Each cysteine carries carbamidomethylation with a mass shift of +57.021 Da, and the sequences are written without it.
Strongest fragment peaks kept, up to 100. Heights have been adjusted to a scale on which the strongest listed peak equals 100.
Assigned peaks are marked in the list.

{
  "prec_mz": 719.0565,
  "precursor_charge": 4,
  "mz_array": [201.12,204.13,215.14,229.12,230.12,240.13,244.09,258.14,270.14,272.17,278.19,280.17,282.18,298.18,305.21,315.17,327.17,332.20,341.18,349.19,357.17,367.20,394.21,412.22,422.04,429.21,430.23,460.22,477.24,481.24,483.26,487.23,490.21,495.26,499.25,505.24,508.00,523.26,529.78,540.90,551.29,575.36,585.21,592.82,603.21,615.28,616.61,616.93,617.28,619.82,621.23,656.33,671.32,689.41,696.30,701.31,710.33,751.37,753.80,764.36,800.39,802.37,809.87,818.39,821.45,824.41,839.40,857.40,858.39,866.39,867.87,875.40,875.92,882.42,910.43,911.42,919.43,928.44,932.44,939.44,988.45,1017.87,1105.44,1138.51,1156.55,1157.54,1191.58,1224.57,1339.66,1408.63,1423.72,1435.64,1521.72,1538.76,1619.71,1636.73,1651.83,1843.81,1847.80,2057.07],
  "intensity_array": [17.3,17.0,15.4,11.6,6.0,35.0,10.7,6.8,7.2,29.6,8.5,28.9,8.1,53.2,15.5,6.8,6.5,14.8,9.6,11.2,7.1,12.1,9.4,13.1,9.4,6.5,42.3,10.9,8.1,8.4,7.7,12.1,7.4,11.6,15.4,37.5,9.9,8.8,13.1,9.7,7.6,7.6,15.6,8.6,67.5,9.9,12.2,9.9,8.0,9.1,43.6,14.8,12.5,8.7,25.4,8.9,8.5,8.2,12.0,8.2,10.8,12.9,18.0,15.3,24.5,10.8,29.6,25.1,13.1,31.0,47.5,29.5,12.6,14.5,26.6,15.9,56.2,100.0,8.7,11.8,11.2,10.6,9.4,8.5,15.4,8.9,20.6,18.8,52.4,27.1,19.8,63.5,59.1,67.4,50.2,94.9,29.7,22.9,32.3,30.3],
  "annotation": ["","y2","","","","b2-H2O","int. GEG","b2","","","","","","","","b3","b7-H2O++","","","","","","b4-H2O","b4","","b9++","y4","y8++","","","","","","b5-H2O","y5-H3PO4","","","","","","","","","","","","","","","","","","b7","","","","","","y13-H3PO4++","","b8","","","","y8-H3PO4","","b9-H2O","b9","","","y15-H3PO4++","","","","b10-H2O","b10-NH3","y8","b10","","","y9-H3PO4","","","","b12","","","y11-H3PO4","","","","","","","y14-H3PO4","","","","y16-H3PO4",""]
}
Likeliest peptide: EKGPTTGEGALDLS(ph)DVHS(ph)PPKS(ph)PEGK
Posterior probability: 95%
Molecular formula: C112H184N31O51P3
Monoisotopic mass: 2872.1970 Da
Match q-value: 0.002
From protein: Centrosomal protein 43 (CEP43, O95684)
Neutral mass: 2872.197 Da

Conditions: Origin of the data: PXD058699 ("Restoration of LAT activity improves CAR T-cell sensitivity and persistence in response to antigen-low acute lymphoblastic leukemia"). Sample from Homo sapiens. Proteolysis: trypsin. Acquisition was done on Q Exactive HF-X. These are deconvoluted peaks, so an ion of higher charge, the precursor included, can appear at its 1+ m/z.